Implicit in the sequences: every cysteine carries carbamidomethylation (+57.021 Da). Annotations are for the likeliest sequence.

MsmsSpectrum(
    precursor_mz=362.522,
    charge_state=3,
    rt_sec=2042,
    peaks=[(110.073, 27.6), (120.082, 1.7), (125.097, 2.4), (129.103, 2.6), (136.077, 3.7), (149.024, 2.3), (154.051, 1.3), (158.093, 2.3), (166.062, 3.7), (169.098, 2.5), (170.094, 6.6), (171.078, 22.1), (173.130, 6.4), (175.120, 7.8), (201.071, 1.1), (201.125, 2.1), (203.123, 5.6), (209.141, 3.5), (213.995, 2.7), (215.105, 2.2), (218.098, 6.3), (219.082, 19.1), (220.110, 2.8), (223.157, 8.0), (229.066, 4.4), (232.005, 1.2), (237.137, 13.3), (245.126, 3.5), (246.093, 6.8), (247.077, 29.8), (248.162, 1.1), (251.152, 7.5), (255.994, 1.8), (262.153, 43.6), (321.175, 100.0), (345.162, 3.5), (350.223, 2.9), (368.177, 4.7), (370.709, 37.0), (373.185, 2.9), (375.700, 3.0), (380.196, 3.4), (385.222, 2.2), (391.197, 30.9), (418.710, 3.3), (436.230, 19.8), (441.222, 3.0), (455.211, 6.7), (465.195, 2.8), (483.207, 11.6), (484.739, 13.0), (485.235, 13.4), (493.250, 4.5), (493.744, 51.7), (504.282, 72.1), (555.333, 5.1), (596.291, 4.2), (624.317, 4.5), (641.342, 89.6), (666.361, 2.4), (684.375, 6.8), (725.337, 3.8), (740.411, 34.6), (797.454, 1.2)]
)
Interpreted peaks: {"175.12": "y1 +R", "262.15": "y2 +S", "391.20": "y3 +E", "504.28": "y4 +I", "641.34": "y5 +H", "321.18": "y5^2", "740.41": "y6 +V", "370.71": "y6^2", "436.23": "y7^2 +M", "493.74": "y8^2 +N(+0.98)", "215.11": "b2 +VN(+0.98)", "158.09": "y1-17", "245.13": "y2-17", "373.19": "y3-18", "624.32": "y5-17", "484.74": "y8-18^2", "485.24": "y8-17^2", "209.14": "internal VH-28", "219.08": "internal N(+0.98)M-28", "223.16": "internal HI-28", "237.14": "internal VH", "247.08": "internal N(+0.98)M", "251.15": "internal HI", "350.22": "internal VHI", "368.18": "internal MVH", "380.20": "internal HIE", "483.21": "internal N(+0.98)MVH", "110.07": "H immonium"}
ID: VN(+0.98)MVHIESR
Est. probability: 99%
Close rivals: none
Chemical formula: C45H76N14O15S; Theoretical neutral mass: 1084.5335 Da; Share of listed intensity explained: 82%; Organism: Homo sapiens

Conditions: Species of origin: Homo sapiens. Proteins were cut into peptides with trypsin. Fragmentation: HCD.